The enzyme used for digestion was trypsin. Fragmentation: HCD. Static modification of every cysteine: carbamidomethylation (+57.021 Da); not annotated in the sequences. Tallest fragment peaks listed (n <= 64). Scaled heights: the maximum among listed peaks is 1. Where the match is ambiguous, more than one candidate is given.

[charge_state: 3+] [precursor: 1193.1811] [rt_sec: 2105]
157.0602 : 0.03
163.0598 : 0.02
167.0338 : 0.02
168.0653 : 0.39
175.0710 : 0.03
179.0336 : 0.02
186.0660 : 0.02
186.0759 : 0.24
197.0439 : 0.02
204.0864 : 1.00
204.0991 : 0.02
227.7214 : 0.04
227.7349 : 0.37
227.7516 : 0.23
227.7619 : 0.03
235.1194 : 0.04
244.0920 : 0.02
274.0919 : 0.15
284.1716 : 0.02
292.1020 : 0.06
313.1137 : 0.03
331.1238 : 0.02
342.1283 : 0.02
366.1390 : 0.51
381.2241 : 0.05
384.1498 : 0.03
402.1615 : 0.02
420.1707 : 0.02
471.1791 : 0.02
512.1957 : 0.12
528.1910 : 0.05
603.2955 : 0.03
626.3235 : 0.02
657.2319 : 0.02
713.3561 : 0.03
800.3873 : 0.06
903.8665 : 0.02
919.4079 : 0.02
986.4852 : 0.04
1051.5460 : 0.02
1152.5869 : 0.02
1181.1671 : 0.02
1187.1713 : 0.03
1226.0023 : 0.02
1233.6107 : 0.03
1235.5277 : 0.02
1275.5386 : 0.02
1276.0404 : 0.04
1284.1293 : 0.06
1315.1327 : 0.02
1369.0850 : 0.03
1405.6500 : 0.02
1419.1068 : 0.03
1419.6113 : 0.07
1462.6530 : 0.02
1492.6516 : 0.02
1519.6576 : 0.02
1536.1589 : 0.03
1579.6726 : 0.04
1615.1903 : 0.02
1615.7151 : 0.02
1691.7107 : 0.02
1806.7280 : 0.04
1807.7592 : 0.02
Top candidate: SSSSASSFTSVVEETEGVDGDDTGMESVSSSGTPHK
Probability correct: 0.99
Elemental formula: C143H225N39O66S
Calculated mass: 3576.5170 Da
Bond coverage: 18 of 35
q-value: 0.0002
Order taken from the database: T9-V11, E13-E16, G17-V18, G20-D21, D22-E26, S27-V28, S31-T33, H35-K36
Peak identities: 284.1716 is y2 | 381.2241 is y3 | 626.3235 is y6 | 713.3561 is y7 | 800.3873 is y8 | 986.4852 is y10 | 1519.6576 is y15 | 1691.7107 is y17 | 1806.7280 is y18 | 903.8665 is y18²⁺ | 1226.0023 is y24²⁺ | 1275.5386 is y25²⁺ | 1419.1068 is y28²⁺ | 1492.6516 is y29²⁺ | 1536.1589 is y30²⁺ | 1579.6726 is y31²⁺ | 1615.1903 is y32²⁺ | 175.0710 is b2 | 420.1707 is b5 | 1615.7151 is b16 | 157.0602 is b2-H2O | 244.0920 is b3-H2O | 331.1238 is b4-H2O | 402.1615 is b5-H2O | 1187.1713 is p-H2O³⁺ | 1276.0404 is y25²⁺ M+1 | 1419.6113 is y28²⁺ M+1